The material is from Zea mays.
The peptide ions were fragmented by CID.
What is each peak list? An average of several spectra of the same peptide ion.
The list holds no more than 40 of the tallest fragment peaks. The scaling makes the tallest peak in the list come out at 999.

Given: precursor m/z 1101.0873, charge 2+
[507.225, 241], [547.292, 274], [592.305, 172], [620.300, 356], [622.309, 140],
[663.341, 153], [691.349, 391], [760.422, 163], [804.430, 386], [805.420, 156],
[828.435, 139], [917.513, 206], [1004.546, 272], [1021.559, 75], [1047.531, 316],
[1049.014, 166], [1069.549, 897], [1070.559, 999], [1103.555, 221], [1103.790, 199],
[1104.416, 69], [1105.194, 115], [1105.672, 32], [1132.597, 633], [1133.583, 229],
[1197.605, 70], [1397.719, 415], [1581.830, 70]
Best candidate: GGGPTHLAILSQPPDTINGSIR
Est. probability: 90%
Modified residues: none
Elemental formula: C95H157N29O31
Share of listed intensity explained: 79%
Bonds covered: 9 of 21
From protein: Phosphoenolpyruvate carboxylase 1 (PEP1, P04711)
Protein positions: 648-669
Taxon: Zea mays
Order not fixed by the main ion series: G1-H6, P13-D15, T16-I17, N18-R22
Fragment assignments: 507.225 -> b6 | 592.305 -> a7 | 620.300 -> b7 | 663.341 -> a8 | 691.349 -> b8 | 760.422 -> y7 | 804.430 -> b9 | 805.420 -> b9 iso1 | 828.435 -> b17++ | 917.513 -> b10 | 1004.546 -> b11 | 1069.549 -> y10 | 1070.559 -> y10 iso1 | 1132.597 -> b12 | 1133.583 -> b12 iso1 | 1197.605 -> y11 | 1397.719 -> y13 | 1581.830 -> y15